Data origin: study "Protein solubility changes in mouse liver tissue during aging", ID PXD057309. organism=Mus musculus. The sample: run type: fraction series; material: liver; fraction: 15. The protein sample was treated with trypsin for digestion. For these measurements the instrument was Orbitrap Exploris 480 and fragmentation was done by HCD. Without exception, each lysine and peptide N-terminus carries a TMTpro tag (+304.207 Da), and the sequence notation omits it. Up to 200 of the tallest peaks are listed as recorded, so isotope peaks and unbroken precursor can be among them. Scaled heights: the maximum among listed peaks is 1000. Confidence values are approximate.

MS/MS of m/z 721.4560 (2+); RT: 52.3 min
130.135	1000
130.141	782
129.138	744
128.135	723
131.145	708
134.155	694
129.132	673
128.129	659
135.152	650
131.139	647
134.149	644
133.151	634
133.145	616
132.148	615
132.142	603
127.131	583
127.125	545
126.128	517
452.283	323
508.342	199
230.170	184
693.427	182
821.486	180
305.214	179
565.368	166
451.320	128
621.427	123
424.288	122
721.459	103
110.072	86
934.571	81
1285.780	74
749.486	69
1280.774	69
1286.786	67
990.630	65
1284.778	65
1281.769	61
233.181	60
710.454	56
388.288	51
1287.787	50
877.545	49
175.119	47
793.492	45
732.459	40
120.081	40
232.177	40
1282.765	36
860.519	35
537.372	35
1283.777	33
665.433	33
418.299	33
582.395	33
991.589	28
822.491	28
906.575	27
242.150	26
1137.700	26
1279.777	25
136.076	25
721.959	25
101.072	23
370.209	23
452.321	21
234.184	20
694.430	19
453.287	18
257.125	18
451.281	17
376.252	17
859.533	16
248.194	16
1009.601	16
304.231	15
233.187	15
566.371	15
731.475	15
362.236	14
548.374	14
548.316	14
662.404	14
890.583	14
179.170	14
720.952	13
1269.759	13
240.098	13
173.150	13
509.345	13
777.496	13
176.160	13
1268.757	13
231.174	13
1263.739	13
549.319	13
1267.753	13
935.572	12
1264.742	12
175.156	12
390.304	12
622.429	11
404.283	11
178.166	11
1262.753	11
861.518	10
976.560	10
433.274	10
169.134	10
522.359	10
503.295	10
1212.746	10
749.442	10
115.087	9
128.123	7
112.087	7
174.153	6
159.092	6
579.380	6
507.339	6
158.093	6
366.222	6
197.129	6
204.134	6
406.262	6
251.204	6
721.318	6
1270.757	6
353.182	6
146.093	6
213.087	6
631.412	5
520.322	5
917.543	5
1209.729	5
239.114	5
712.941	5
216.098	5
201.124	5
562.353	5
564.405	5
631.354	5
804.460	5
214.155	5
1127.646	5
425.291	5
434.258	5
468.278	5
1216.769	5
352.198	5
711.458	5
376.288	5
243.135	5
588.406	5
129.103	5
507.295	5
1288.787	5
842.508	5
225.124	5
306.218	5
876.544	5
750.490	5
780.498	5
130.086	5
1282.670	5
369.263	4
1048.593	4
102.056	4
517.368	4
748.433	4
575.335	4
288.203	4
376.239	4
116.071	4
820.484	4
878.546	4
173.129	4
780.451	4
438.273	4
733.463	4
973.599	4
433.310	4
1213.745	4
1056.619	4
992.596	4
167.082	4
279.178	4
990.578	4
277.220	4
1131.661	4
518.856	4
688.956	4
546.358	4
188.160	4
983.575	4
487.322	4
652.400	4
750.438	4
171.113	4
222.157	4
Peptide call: FLQQLGK
Reliability: firm
Competing matches: none in contention
PTMs: only the fixed ones
Chemical formula: C55[13C]14H114N12[15N]4O16
Theoretical neutral mass: 1440.8950 Da
Precursor error: +1.7 ppm
Intensity explained: 88%
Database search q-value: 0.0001
Protein match: Tyrosine-protein kinase JAK2 (Jak2, Q62120)
Residues: 851-857
Organism: Mus musculus
Neutral mass: 1440.897 Da
Order not fixed by the main ion series: none
Interpreted peaks: 101.072 imm(Q); 120.081 imm(F); 126.128 tag reporter; 127.125 tag reporter; 127.131 tag reporter; 128.123 tag reporter; 128.129 tag reporter; 128.135 tag reporter; 129.132 tag reporter; 129.138 tag reporter; 130.135 tag reporter; 130.141 tag reporter; 131.139 tag reporter; 131.145 tag reporter; 132.142 tag reporter; 132.148 tag reporter; 133.145 tag reporter; 133.151 tag reporter; 134.149 tag reporter; 134.155 tag reporter; 135.152 tag reporter; 171.113 internal-LG; 214.155 internal-LQ-CO; 242.150 internal-LQ; 257.125 internal-QQ; 305.214 whole tag; 306.218 whole tag+i; 370.209 internal-LQQ; 424.288 a_1; 425.291 a_1+i; 433.310 y_1-H2O; 451.320 y_1; 452.283 b_1; 452.321 y_1+i; 453.287 b_1+i; 508.342 y_2; 509.345 y_2+i; 537.372 a_2; 565.368 b_2; 566.371 b_2+i; 621.427 y_3; 622.429 y_3+i; 665.433 a_3; 693.427 b_3; 694.430 b_3+i; 712.941 precursor-NH3²⁺; 721.459 precursor²⁺; 721.959 precursor²⁺+i; 731.475 y_4-H2O; 732.459 y_4-NH3; 733.463 y_4-NH3+i; 749.486 y_4; 750.490 y_4+i; 793.492 a_4; 804.460 b_4-NH3; 821.486 b_4; 822.491 b_4+i; 860.519 y_5-NH3; 861.518 y_5-NH3+i; 877.545 y_5; 878.546 y_5+i; 906.575 a_5; 917.543 b_5-NH3; 934.571 b_5; 935.572 b_5+i; 990.630 y_6; 991.589 b_6; 992.596 b_6+i